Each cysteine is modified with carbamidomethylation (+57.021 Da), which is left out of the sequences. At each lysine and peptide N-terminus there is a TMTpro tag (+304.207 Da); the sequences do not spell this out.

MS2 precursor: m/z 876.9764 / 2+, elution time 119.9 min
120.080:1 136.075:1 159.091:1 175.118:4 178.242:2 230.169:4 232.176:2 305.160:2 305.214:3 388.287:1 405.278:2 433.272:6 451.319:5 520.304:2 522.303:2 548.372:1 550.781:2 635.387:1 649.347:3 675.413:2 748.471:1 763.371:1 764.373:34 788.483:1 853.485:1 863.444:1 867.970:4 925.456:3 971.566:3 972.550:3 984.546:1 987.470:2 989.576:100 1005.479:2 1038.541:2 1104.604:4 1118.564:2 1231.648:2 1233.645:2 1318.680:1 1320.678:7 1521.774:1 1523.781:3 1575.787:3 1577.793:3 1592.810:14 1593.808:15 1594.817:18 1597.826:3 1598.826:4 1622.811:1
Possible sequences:
- QSEDPGSLLSLFR - 99%
Modified residues: only the fixed ones
Elemental formula: C71[13C]7H126N18[15N]2O25
Monoisotopic mass: 1751.9379 Da
Mass error: +0.2 ppm
Share of listed intensity explained: 66%
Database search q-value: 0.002
Precursor neutral mass: 1751.938 Da
Specificity: one end was not made by the enzyme
Peaks accounted for:
120.08,imm F
175.12,y1
305.16,y2-17
305.21,tag ion
405.28,a1
433.27,b1
520.30,b2
522.30,y4
635.39,y5
649.35,b3
748.47,y6
764.37,b4
867.97,prec-18^2+
971.57,y9-18
972.55,y9-17
987.47,b7-18
989.58,y9
1005.48,b7
1104.60,y10
1118.56,b8
1231.65,b9
1233.65,y11
1318.68,b10
1320.68,y12

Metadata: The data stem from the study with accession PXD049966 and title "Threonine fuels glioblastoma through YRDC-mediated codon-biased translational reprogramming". The sample was obtained from Homo sapiens. Sample details: strain: GSC456; material: glioblastoma stem cells; health: glioblastoma; fraction: 04. Digestion of the proteins employed trypsin. Instrument = Orbitrap Fusion Lumos; fragmentation = HCD.